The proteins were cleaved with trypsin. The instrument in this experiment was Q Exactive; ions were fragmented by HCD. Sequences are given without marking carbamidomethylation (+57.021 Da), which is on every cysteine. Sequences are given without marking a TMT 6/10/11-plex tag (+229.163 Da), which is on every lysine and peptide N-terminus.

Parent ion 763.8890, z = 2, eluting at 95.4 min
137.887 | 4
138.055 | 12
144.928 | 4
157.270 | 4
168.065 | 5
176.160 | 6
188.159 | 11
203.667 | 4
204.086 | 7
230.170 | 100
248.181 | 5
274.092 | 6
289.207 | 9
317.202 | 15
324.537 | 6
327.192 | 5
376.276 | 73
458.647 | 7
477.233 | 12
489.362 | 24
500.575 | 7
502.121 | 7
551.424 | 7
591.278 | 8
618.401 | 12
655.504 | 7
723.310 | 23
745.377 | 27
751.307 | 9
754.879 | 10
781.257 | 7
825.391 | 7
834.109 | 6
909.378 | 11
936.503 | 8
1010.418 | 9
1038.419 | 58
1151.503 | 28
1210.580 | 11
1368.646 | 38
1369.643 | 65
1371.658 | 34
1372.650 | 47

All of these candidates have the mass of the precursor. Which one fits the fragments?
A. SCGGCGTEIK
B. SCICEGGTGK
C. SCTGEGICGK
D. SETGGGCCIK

Choice A, SCGGCGTEIK. Matched fragment ions of the b and y series: 12 for A, 5 for B, 5 for C and 6 for D.

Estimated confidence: high, 99%
Matched peaks: y1 = 376.276; y2 = 489.362; y3 = 618.401; y6 = 936.503; y9 = 1210.580; b1 = 317.202; b2 = 477.233; b4 = 591.278; b5 = 751.307; b7 = 909.378; b8 = 1038.419; b9 = 1151.503; a1 = 289.207; a5 = 723.310; a8 = 1010.418; precursor-H2O^2+ = 754.879; intact tag = 230.170